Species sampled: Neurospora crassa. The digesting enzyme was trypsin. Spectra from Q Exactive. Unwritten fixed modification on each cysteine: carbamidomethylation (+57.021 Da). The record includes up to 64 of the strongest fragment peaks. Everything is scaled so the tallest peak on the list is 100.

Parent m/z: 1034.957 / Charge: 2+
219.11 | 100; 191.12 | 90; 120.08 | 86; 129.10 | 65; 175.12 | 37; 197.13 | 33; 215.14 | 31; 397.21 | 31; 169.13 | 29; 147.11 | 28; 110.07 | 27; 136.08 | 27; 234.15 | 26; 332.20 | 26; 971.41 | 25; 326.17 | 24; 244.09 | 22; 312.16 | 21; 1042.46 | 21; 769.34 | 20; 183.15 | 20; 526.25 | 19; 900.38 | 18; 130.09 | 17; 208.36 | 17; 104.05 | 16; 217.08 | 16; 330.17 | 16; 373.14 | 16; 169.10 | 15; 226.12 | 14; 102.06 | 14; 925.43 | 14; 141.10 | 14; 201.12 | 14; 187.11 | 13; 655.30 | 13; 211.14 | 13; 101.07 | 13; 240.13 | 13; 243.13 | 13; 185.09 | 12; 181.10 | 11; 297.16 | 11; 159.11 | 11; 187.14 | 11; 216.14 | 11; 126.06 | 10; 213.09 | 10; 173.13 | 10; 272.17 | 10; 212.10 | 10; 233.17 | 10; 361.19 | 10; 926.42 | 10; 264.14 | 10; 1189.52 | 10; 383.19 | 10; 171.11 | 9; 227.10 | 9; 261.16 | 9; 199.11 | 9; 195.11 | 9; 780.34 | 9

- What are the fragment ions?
  147.11 y1 +K
234.15 y2 +S
397.21 y3 +Y
526.25 y4 +E
655.30 y5 +E
769.34 y6 +N
900.38 y7 +M
971.41 y8 +A
1042.46 y9 +A
1189.52 y10 +F
219.11 b2 +AF
332.20 b3 +L
129.10 y1-H2O
130.09 y1-NH3
216.14 y2-H2O
191.12 a2
187.14 int(LT-CO)
197.13 int(LT-H2O)
215.14 int(LT)
217.08 int(TD)
233.17 int(FL-CO)
244.09 int(NE)
261.16 int(FL)
312.16 int(LTD-H2O)
330.17 int(LTD)
373.14 int(NEE)
102.06 Imm-E
104.05 Imm-M
120.08 Imm-F
136.08 Imm-Y

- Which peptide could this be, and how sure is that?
  AFLTDMSNFAAMNEEYSK (0.99)

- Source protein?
  HMF1 (NCU09331, Q7SD54), residues 115 to 132.

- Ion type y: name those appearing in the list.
  y1, y2, y3, y4, y5, y6, y7, y8, y9 and y10.

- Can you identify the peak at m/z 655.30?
  m/z 655.30 is identified as y5, representing the last 5 residues (EEYSK), charge 1+.

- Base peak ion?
  What appears at m/z 219.11 is b2, namely the first 2 residues (AF), charge 1+.